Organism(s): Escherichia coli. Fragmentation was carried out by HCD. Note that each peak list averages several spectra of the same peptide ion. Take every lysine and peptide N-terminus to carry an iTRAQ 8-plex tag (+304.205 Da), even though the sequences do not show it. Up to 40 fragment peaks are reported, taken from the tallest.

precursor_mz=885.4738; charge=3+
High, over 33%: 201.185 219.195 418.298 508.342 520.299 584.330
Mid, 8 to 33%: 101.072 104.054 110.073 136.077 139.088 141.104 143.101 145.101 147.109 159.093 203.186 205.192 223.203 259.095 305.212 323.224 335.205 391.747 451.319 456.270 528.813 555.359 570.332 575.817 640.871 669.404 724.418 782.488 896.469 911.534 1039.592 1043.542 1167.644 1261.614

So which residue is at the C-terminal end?
Lysine (K).

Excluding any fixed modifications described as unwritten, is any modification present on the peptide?
None to report.

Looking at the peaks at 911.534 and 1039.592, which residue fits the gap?
The residue mass of glutamine (Q) is 128.059, which matches the gap of 128.058.

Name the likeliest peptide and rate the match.
LHNIEQQLLSMFGDTDGK [0.99]

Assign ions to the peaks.
b7²⁺ at 584.330, b6²⁺ at 520.299, y2 at 508.342, b1 at 418.298, b8²⁺ at 640.871, H immonium at 110.073, Q immonium at 101.072, b3²⁺ at 335.205, b5²⁺ at 456.270, y6 at 896.469, y1 at 451.319, b5 at 911.534, y7 at 1043.542, whole tag at 305.212, b6 at 1039.592, b4²⁺ at 391.747, b3 at 669.404, y4 at 724.418, b2 at 555.359, b4 at 782.488, b7-NH3²⁺ at 575.817, M immonium at 104.054, b7 at 1167.644, y9 at 1261.614

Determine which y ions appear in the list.
y1, y2, y4, y6, y7 and y9.

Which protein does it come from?
Dye-decolorizing peroxidase YfeX (yfeX, P76536), residues 255 to 272.

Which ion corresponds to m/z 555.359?
m/z 555.359 is b2: the first 2 residues (LH), charge 1+.

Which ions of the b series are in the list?
b1, b2, b3, b4, b5, b6, b7 and b8.